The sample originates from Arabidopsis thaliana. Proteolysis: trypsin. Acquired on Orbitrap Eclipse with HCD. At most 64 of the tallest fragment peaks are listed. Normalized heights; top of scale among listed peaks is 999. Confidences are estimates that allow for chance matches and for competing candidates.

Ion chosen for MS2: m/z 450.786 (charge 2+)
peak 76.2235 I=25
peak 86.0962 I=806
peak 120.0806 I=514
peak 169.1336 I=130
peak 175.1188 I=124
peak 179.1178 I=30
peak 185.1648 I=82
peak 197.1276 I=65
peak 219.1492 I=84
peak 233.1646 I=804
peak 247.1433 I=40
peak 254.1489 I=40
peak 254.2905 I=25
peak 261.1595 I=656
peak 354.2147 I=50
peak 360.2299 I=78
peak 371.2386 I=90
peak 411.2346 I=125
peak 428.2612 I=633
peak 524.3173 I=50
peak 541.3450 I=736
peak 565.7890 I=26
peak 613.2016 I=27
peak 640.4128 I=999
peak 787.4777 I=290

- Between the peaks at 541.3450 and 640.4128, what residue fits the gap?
  Delta = 99.0678; match: valine (V) (residue mass 99.0684).

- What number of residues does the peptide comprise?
  8 residues.

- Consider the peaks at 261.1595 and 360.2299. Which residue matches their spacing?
  The gap amounts to 99.0704; the matching residue is valine (V) at residue mass 99.0684.

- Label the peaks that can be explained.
  86.0962 (Imm-L/I), 120.0806 (Imm-F), 169.1336 (internal PV-CO), 175.1188 (y1), 197.1276 (internal PV), 219.1492 (internal FV-CO), 233.1646 (a2), 247.1433 (internal FV), 254.1489 (internal GPV), 261.1595 (b2), 354.2147 (y3-NH3), 360.2299 (b3), 371.2386 (y3), 411.2346 (y4-NH3), 428.2612 (y4), 524.3173 (y5-NH3), 541.3450 (y5), 640.4128 (y6), 787.4777 (y7)

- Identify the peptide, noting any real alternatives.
  #1 IFVIGPVR - confident, 99%

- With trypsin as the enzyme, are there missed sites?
  The peptide contains none.

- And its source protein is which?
  3'-5' exonuclease domain-containing protein / K homology domain-containing protein / KH domain-containing protein (At2g25910, A0A654EXC5), residues 319 to 326 (not unique: other genes encoding it, 1).